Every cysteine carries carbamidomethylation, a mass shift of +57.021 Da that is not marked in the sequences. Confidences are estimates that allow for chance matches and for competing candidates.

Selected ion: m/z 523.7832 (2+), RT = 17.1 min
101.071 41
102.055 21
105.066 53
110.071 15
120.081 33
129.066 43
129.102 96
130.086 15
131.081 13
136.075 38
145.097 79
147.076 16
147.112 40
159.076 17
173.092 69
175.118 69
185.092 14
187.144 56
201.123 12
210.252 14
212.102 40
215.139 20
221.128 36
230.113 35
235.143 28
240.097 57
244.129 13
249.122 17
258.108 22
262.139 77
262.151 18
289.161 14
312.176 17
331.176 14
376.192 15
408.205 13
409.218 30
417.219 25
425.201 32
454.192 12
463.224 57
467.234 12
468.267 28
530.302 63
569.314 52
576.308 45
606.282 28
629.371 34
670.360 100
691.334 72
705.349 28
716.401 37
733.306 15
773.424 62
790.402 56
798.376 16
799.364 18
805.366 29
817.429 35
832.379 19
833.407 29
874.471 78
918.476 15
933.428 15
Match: TATGSVLQNR
ID confidence: 99%
Formula: C42H75N15O16; Mass error: +0.2 ppm; Intensity explained: 29%; Cleavages seen: 8 of 9; From protein: Radial spoke head protein 9 homolog (LOC116301125, A0A6P8IGX5); Order not fixed by the main ion series: T1-A2
Ion assignments:
- Imm-Q, 101.07
- a2, 145.10
- b2, 173.09
- y1, 175.12
- ATG-18 internal, 212.10
- ATG internal, 230.11
- GSV internal, 244.13
- y2, 289.16
- y3, 417.22
- y4, 530.30
- y5, 629.37
- y6, 716.40
- y7, 773.42
- y8, 874.47

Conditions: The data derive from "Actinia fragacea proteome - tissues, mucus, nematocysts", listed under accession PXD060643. This sample is of Actinia fragacea origin. The sample: material: nematocysts; extract: SDT buffer protein extract, trypsin digest. For digestion, trypsin was used. Analysis was carried out on Q Exactive HF.